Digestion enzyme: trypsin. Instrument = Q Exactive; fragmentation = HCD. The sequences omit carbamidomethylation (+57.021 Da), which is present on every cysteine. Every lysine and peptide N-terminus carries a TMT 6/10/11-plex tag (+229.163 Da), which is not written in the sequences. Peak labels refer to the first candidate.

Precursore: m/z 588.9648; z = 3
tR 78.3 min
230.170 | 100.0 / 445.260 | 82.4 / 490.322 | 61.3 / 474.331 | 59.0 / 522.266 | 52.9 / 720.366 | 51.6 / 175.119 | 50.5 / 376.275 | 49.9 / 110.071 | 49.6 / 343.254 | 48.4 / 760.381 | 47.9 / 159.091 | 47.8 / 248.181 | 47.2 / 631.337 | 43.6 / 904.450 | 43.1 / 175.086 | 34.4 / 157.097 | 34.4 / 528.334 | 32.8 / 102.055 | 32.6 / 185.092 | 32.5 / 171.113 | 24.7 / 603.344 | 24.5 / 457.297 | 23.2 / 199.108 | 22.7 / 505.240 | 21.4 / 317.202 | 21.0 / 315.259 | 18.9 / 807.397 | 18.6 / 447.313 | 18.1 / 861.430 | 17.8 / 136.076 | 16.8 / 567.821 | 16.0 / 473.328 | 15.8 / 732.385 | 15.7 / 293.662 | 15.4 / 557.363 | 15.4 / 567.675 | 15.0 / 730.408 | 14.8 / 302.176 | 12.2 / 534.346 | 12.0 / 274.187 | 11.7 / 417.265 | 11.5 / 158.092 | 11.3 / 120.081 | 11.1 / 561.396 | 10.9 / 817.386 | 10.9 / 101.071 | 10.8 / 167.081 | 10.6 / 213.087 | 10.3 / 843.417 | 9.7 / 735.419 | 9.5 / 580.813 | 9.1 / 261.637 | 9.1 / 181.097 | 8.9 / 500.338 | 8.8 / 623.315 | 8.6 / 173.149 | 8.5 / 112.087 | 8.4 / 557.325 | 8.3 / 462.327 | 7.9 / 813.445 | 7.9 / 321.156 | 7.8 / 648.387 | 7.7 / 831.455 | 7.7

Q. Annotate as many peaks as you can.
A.
- y1 +R, 175.119
- y4 +PSY, 522.266
- y4^2, 261.637
- y5 +T, 623.315
- y6 +P, 720.366
- y7 +S, 807.397
- y8 +P, 904.450
- b1 +S, 317.202
- b2 +Q, 445.260
- b3 +W, 631.337
- b4 +E, 760.381
- b5 +T, 861.430
- y1-NH3, 158.092
- y2-NH3, 321.156
- y4-NH3, 505.240
- b5-H2O, 843.417
- a2, 417.265
- a3, 603.344
- a4, 732.385
- Imm-Q, 101.071
- Imm-E, 102.055
- Imm-R-NH3, 112.087
- Imm-Y, 136.076
- Imm-W, 159.091
- whole tag, 230.170

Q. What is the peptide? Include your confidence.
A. SQWETPSPTPSYR
Confidence: very strong, 99%
Runners-up: none found

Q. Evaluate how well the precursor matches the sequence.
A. Theoretical m/z = 588.9633, thus error = +2.5 ppm.

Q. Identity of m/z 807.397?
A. That peak, m/z 807.397, is y7: the last 7 residues (SPTPSYR), charge 1+.

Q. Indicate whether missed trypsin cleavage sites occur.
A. There are none.

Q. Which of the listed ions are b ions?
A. b1, b2, b3, b4 and b5.